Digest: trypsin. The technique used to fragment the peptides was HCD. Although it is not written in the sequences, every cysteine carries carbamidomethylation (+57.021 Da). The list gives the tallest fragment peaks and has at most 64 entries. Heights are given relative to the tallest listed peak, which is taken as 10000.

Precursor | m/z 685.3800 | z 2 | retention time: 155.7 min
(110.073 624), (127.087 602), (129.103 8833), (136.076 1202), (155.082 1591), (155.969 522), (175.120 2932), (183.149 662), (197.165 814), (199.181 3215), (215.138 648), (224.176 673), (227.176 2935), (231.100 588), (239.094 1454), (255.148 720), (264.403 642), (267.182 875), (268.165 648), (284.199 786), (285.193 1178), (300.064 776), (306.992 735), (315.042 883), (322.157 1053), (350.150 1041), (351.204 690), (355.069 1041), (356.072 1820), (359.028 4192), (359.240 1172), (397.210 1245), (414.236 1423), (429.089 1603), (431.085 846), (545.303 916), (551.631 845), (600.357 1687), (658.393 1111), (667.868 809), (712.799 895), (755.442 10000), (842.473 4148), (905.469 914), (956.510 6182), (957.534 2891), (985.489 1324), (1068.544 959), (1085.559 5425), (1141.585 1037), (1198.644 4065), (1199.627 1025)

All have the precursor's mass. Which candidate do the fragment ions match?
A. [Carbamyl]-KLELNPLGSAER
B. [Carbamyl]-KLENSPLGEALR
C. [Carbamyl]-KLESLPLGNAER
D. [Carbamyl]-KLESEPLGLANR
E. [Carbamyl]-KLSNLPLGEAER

B
Count the b and y ions that match: 6 for A, 11 for B, 6 for C, 6 for D and 4 for E.

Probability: 0.99
What each peak is:
175.12,y1
267.18,b2-H2O
268.17,b2-NH3
285.19,b2
359.24,y3
397.21,b3-NH3
414.24,b3
545.30,y5
658.39,y6
755.44,y7
842.47,y8
956.51,y9
1068.54,y10-NH3
1085.56,y10
1198.64,y11